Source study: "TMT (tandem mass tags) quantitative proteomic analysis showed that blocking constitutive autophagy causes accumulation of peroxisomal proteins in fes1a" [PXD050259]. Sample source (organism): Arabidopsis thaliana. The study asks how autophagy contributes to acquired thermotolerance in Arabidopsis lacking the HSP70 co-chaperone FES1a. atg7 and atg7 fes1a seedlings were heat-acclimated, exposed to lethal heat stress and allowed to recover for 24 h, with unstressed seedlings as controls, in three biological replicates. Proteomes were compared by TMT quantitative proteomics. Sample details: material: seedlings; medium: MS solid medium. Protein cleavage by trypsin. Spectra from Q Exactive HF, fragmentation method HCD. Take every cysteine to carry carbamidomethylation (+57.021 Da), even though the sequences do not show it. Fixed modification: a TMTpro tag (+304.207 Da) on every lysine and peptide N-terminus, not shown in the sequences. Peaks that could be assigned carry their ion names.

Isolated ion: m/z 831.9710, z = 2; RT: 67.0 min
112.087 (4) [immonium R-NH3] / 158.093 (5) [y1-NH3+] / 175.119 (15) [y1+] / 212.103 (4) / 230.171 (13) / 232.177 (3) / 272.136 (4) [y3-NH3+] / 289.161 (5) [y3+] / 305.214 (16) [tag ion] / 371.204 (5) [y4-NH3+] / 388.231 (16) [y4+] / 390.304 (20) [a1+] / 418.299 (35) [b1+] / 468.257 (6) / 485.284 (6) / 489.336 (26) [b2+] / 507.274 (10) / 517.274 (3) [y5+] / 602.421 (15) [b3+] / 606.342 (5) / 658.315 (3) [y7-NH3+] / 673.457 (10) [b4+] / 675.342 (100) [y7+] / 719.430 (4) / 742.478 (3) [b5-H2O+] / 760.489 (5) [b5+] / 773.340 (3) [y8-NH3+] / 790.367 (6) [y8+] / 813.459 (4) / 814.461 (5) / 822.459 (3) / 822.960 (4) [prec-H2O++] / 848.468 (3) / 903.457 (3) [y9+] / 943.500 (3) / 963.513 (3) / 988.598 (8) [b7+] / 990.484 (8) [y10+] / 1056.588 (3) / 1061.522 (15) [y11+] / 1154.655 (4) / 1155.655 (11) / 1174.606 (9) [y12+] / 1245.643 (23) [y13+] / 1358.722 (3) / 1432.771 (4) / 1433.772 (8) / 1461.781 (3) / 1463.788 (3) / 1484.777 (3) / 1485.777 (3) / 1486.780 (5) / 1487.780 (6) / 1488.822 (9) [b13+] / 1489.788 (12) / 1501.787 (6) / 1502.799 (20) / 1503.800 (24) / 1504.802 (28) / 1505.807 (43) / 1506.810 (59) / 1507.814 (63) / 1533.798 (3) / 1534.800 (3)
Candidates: {"IAIASLDGTEVGGR": 0.99}
Molecular formula: C65[13C]7H124N18[15N]2O24
Error: +0.1 ppm
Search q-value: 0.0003
Observed mass: 1661.927 Da